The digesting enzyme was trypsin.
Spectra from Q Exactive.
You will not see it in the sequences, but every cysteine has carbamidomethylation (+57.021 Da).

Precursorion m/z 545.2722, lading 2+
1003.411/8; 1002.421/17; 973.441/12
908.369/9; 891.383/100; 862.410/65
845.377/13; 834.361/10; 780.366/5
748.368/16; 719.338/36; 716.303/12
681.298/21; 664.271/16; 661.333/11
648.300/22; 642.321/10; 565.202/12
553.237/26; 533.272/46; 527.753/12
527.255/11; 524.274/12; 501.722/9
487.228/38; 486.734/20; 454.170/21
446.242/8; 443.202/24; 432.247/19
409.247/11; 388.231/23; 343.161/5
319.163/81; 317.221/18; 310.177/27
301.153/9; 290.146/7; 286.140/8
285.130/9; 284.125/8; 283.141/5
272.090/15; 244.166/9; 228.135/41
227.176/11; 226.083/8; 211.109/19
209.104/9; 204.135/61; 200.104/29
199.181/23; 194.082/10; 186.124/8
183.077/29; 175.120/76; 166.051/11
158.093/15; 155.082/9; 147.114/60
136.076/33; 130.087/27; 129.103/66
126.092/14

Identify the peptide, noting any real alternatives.
VQNSHDVYK
Conf.: very strong
Alternatives: n/a

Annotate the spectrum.
129.103 = y(1)-18; 862.410 = y(7); 147.114 = y(1); 228.135 = b(2); 487.228 = y(8)-17(2+); 136.076 = imm Y; 310.177 = y(2); 130.087 = y(1)-17; 454.170 = internal NSHD; 681.298 = b(6); 486.734 = y(8)-18(2+); 211.109 = b(2)-17; 664.271 = b(6)-17; 748.368 = y(6); 845.377 = y(7)-17; 973.441 = y(8)-17; 524.274 = y(4); 661.333 = y(5); 409.247 = y(3); 780.366 = b(7)

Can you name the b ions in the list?
b2, b6 and b7.